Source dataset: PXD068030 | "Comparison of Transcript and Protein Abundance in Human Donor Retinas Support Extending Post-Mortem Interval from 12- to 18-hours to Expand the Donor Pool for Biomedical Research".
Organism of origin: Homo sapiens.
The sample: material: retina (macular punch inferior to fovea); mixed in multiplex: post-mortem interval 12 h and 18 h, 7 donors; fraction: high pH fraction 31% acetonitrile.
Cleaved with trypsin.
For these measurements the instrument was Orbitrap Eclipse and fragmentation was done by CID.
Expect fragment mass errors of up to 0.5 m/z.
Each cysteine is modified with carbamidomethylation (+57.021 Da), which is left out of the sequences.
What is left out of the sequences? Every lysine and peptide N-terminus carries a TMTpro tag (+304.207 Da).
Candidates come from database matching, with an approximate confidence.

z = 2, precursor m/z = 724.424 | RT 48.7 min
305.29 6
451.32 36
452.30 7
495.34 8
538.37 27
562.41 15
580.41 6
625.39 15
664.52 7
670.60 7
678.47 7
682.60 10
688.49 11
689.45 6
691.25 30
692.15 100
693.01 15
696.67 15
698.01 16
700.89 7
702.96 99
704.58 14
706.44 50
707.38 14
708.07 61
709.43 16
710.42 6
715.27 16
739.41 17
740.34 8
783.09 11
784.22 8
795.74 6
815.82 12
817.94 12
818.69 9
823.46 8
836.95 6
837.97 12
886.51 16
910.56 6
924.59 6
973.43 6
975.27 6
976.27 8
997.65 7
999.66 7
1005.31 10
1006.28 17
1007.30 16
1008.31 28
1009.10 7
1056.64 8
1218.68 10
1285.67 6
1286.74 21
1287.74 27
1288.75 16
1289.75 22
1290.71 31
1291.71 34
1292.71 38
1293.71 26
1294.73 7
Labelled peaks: 451.32 -> y1 +K, 538.37 -> y2 +S, 625.39 -> y3 +S, 739.41 -> y5 +GG, 886.51 -> y6 +F, 999.66 -> y7 +L, 1056.64 -> y8 +G, 562.41 -> b3 +SGL, 709.43 -> b4 +F, 823.46 -> b6 +GG, 910.56 -> b7 +S, 997.65 -> b8 +S, 664.52 -> y4-H2O, 715.27 -> parent-H2O++, 452.30 -> y1 M+1, 710.42 -> b4 M+1, 740.34 -> y5 M+1
Call: SGLFGGSSK [near certain, 99%]
Chemical formula: C52[13C]14H108N12[15N]4O19; Species: Homo sapiens; Observed mass: 1446.833 Da; Residues the ladder does not order: none